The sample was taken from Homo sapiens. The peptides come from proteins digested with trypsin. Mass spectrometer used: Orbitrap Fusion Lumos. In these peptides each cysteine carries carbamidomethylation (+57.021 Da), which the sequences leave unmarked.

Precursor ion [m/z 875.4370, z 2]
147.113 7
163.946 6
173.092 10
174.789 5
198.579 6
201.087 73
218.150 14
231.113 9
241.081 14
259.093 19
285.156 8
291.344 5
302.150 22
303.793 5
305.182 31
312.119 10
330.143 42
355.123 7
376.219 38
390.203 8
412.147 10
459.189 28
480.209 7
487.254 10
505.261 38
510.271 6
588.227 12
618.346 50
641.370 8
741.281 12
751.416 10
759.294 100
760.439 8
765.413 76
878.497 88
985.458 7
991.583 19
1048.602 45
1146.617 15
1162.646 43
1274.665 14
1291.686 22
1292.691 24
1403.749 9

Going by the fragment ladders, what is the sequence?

The precursor sits at m/z 875.4370 with charge 2+, so the neutral mass is 1748.859 Da.

y ions: C-terminus first, starting mass water plus a proton (19.018):
y1 147.113: +128.095 = K
y2 218.150: +71.037 = A
y3 305.182: +87.032 = S
y4 376.219: +71.037 = A
y5 505.261: +129.042 = E
y6 618.346: +113.085 = L/I
y7 765.413: +147.067 = F
y8 878.497: +113.084 = L/I
y9 991.583: +113.086 = L/I
y10 1048.602: +57.019 = G
y11 1162.646: +114.044 = N
y12 1291.686: +129.040 = E
From the last y ion to the intact peptide (MH+): 458.18 = a gap, left open

The b series goes from the N-terminus, and its starting value is a proton (1.007):
b(n) 330.143: +329.136 = a gap, left open
b(n) 459.189: +129.046 = E
b(n) 588.227: +129.038 = E
b(n) 759.294: +171.067 = a gap, perhaps G + N
b(n) 985.458: +226.164 = a mass that would fit L/I + L/I

So far the sequence reads [gap 329.136]EENGLLFLEASAK, with masses in place of the unread parts. Leu and Ile weigh the same, so both are written L.

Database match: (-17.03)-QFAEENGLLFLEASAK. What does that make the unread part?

(-17.03)-QFA accounts for the 329.136 gap (calc. 329.138).
Whole peptide: calculated 1748.862 Da, measured 1748.859.

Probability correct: 99%
Assigned peaks: 147.113 (y1), 218.150 (y2), 305.182 (y3), 376.219 (y4), 505.261 (y5), 618.346 (y6), 765.413 (y7), 878.497 (y8), 991.583 (y9), 1048.602 (y10), 1162.646 (y11), 1291.686 (y12), 330.143 (b3), 459.189 (b4), 588.227 (b5), 759.294 (b7), 985.458 (b9), 487.254 (y5-H2O), 1274.665 (y12-NH3), 741.281 (b7-H2O), 231.113 (a2), 302.150 (a3), 173.092 (AE-CO internal), 201.087 (AE internal), 241.081 (EE-H2O internal), 259.093 (EE internal), 285.156 (NGL internal), 390.203 (FLE internal), 1292.691 (y12 isotope)